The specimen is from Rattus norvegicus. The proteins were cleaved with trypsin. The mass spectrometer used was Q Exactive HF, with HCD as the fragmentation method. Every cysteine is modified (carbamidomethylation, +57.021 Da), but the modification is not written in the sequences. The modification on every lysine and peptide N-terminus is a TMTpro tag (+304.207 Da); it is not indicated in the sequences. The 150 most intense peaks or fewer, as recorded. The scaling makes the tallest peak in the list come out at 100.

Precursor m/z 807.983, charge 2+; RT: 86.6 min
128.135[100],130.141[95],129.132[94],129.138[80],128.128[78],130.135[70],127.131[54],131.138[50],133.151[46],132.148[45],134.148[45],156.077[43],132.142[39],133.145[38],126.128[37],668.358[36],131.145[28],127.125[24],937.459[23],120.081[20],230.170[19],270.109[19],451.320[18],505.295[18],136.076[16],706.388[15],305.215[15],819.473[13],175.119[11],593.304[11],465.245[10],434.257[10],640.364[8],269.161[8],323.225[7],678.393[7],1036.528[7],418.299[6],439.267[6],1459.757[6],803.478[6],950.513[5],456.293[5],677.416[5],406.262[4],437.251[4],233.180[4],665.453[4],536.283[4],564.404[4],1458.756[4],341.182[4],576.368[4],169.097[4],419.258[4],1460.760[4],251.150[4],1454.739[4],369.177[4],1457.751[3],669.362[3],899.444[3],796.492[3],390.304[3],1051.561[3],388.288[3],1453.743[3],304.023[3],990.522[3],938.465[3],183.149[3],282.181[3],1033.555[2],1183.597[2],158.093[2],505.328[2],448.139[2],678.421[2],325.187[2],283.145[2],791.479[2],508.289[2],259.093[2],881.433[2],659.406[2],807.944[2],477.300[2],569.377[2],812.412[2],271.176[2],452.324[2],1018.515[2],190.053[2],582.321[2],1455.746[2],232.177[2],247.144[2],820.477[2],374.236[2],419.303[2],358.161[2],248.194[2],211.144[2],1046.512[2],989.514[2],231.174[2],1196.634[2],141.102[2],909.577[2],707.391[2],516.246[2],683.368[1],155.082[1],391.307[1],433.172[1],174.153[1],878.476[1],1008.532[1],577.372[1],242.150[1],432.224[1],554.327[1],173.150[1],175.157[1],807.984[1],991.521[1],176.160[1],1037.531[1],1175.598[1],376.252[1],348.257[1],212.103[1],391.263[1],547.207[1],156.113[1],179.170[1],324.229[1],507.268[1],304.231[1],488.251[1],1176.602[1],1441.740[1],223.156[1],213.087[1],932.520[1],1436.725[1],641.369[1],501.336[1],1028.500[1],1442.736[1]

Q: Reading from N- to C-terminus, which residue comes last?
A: Lysine, i.e. K.

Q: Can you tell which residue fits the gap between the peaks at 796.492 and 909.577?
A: Spacing 113.085 -> leucine or isoleucine (L/I), residue mass 113.084.

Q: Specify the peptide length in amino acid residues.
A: It contains 9 residues.

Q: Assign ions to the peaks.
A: 126.128 -> reporter | 127.125 -> reporter | 127.131 -> reporter | 128.128 -> reporter | 128.135 -> reporter | 129.132 -> reporter | 129.138 -> reporter | 130.135 -> reporter | 130.141 -> reporter | 131.138 -> reporter | 131.145 -> reporter | 132.142 -> reporter | 132.148 -> reporter | 133.145 -> reporter | 133.151 -> reporter | 134.148 -> reporter | 305.215 -> tag ion | 437.251 -> a1 | 451.320 -> y1 | 452.324 -> y1 13C | 465.245 -> b1 | 508.289 -> a2 | 536.283 -> b2 | 564.404 -> y2 | 593.304 -> b3 | 665.453 -> y3 | 678.393 -> a4 | 706.388 -> b4 | 707.391 -> b4 13C | 791.479 -> a5 | 796.492 -> y4 | 807.984 -> prec++ | 819.473 -> b5 | 820.477 -> b5 13C | 909.577 -> y5 | 950.513 -> b6 | 1033.555 -> b7-H2O | 1051.561 -> b7

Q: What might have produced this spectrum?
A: CAGLLMTLK, very strong

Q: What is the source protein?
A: Argininosuccinate lyase (Asl, P20673), residues 307 to 315.

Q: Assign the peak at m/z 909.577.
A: The ion at m/z 909.577 is y5, corresponding to the last 5 residues (LMTLK), charge 1+.